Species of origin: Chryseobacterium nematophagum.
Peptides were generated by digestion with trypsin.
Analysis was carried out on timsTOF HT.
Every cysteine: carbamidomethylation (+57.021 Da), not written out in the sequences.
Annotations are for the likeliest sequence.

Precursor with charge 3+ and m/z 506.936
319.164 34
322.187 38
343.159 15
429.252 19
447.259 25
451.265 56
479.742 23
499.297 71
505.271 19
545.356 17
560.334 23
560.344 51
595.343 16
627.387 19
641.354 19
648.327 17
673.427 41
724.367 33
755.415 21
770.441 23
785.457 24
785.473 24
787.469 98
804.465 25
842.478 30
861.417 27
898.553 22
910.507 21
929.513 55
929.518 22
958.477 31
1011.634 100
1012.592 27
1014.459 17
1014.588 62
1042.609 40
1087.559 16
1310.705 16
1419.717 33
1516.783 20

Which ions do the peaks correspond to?
* 499.297 = y4
* 627.387 = y5 +K
* 842.478 = y7 +SQ
* 929.518 = y8 +S
* 1042.609 = y9 +L
* 595.343 = y10^2+ +F
* 1419.717 = y12 +DD

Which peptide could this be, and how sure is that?
VDDFLSSQKPQVR
Estimated confidence: very high, 99%
Lower-ranked matches: none close

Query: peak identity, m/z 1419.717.
That peak, m/z 1419.717, is y12: the last 12 residues (DDFLSSQKPQVR), charge 1+.

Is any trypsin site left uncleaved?
It has none.